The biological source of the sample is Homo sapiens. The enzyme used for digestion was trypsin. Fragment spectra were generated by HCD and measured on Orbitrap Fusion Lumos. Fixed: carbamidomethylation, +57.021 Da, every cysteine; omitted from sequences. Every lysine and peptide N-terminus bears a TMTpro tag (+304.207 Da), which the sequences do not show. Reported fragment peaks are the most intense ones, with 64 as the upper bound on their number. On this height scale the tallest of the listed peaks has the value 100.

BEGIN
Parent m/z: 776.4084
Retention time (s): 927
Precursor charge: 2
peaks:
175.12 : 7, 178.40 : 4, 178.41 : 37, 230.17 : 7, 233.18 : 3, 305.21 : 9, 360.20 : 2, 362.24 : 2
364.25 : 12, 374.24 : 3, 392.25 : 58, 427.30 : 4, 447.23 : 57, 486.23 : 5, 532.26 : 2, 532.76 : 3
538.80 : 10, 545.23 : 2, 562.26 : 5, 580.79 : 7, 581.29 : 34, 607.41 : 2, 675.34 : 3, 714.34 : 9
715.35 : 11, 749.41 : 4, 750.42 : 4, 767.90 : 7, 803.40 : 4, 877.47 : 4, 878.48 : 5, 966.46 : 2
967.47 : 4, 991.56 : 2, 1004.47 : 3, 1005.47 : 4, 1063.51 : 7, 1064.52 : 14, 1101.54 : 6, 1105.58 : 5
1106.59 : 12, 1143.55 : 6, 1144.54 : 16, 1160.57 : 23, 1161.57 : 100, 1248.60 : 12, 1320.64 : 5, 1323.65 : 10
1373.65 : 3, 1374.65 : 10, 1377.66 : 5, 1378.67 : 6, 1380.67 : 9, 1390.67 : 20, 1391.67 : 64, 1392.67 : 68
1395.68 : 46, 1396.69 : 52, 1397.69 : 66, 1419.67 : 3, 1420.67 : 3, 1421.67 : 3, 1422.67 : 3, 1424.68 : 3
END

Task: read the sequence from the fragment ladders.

The precursor's neutral mass is 1550.802 Da, given m/z 776.4084 and charge 2+.

For the y series, read from the C-terminus and start from water plus a proton (19.018):
y1 175.12: +156.10 = R
y3 360.20: +185.08 = a gap, perhaps A + N, or G + Q
y4 447.23: +87.03 = S
y5 562.26: +115.03 = D
y6 675.34: +113.08 = L/I
y7 803.40: +128.06 = Q
y8 966.46: +163.06 = Y
y9 1063.51: +97.05 = P
y10 1160.57: +97.06 = P
Delta (MH+ - last y): 391.24 = S with the terminal +304.21

b ladder, starting at 1.007 for a proton, read from the N-terminus:
b1 392.25: +391.24 = S with the terminal +304.21
b ion 749.41: +357.16 = an unresolved gap
b ion 877.47: +128.06 = Q
b ion 1105.58: +228.11 = a gap, perhaps D + L/I, or E + V, or M + P

Putting the steps together: SPPYQLDS[185.08]R. This is not a full sequence. L stands for leucine or isoleucine, which have the same mass.

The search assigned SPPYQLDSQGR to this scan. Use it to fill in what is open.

Gap 185.08 -> QG (185.080)
Calculated mass 1550.801 Da; observed 1550.802 Da.

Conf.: near certain
Fragment annotation: 392.25 (b1), 447.23 (y4), 1160.57 (y10), 364.25 (a1), 305.21 (whole tag), 714.34 (internal PPYQLD), 580.79 (y10²⁺), 175.12 (y1), 1063.51 (y9), 1143.55 (y10-NH3), 562.26 (y5), 1105.58 (b7), 486.23 (internal PPYQ), 877.47 (b5), 803.40 (y7), 749.41 (b4), 675.34 (y6), 532.76 (y9²⁺ M+1), 966.46 (y8), 545.23 (y5-NH3), 532.26 (y9²⁺), 360.20 (y3)